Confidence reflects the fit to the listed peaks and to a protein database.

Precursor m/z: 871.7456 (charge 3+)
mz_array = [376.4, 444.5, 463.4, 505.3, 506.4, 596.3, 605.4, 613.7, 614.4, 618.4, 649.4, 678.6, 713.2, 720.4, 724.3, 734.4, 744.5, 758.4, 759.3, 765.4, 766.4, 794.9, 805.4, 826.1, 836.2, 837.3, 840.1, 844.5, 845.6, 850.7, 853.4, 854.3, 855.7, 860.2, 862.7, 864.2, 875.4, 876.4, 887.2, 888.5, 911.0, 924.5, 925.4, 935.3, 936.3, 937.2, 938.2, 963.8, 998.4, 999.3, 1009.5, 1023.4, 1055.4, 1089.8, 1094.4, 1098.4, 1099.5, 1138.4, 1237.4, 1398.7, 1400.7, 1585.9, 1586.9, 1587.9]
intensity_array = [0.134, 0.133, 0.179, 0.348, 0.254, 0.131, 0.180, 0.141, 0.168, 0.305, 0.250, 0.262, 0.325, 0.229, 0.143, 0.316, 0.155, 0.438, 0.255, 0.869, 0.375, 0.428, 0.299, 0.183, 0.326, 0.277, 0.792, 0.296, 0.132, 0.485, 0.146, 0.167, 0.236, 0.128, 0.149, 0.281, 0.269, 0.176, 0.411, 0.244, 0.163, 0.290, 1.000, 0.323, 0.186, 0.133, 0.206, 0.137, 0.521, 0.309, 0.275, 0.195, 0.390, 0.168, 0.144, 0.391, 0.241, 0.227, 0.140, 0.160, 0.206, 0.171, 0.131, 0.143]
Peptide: (tmt)-NHDQYPLEEC(cam)YAVFISNER
Posterior probability: 0.99
Alternative assignments: none close
Formula: C112[13C]4H170N29[15N]O37S
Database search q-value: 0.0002
Organism: Homo sapiens
Neutral mass: 2612.215 Da
Explained peaks: 925.4 b13++, 765.4 y6+, 840.1 b11++, 998.4 b14++, 758.4 b10++, 887.2 b5+, 1098.4 y9+ or b16++, 1055.4 b15++, 766.4 y6+ M+1, 505.3 y4+, 935.3 y8+, 618.4 y5+, 864.2 y7+ or y14++, 1009.5 y16++, 875.4 b12++, 678.6 b9++, 936.3 y8+ M+1, 724.3 b4+, 613.7 b8++, 596.3 b3+

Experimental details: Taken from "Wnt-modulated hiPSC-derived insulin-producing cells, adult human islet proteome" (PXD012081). The sample is from Homo sapiens. Sample details: run type: fraction series; material: hiPSC-derived pancreatic endocrine cells and adult pancreatic islets (mixed in TMT pool); extract: basic pH reversed-phase peptide fraction. The sample was digested using trypsin. Spectra were recorded on Orbitrap Fusion using CID fragmentation. Expect fragment mass errors of up to 0.5 m/z.